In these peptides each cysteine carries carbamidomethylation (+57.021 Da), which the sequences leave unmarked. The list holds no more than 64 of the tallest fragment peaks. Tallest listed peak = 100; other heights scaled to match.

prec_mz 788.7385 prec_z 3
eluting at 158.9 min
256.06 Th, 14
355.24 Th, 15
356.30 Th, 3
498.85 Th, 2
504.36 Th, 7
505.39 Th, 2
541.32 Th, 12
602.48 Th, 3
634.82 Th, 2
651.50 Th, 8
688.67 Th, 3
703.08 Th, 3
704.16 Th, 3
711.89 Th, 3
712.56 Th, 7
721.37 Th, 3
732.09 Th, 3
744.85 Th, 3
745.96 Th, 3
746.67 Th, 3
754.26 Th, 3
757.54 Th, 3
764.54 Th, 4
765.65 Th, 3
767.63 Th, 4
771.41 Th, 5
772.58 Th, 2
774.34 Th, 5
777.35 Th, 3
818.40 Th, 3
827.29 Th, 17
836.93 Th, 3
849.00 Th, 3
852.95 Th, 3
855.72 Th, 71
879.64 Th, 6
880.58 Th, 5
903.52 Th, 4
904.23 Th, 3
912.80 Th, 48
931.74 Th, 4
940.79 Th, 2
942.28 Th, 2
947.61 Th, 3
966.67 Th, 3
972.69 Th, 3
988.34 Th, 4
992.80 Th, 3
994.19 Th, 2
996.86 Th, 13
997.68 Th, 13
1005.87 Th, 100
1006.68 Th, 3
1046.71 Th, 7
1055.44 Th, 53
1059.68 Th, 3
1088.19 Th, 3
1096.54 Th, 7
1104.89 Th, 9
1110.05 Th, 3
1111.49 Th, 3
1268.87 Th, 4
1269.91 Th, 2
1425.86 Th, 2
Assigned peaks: 504.36 is y5; 651.50 is y6 +F; 764.54 is y7 +L; 879.64 is y8 +D; 992.80 is y9 +I; 1268.87 is y11 +FE; 634.82 is y11 2+; 827.29 is y15 2+; 855.72 is y16 2+ +G; 912.80 is y17 2+ +N; 1005.87 is y18 2+ +W; 1055.44 is y19 2+ +V; 1104.89 is y20 2+ +V; 256.06 is b2 +[Carbamyl]-LV; 355.24 is b3 +V; 541.32 is b4 +W; 712.56 is b6 +NG; 997.68 is b9 +PMG; 1096.54 is b10 +V; 966.67 is b17 2+; 996.86 is y18-H2O 2+; 356.30 is b3 M+1; 505.39 is y5 M+1; 1269.91 is y11 M+1
Peptide: [Carbamyl]-LVVWNGPMGVFEIDLFAQGTK
Chance of being right: 90%
Calculated monoisotopic mass: 2363.1984 Da
Intensity explained: 77%
Cleavages seen: 14 of 20
Protein match: Phosphoglycerate kinase (pgk, P40924)
Protein positions: 312-332
Protein's organism: Bacillus subtilis

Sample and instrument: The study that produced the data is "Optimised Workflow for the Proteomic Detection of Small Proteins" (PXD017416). The sample derives from Bacillus subtilis subsp. subtilis str. 168. Sample details: strain: 168 trp+; material: cells; extract: Lys-C digest; method: LTQ Orbitrap Elite, CID. Precursors were fragmented using CID. The fragment scans are low resolution (about ±0.5 m/z).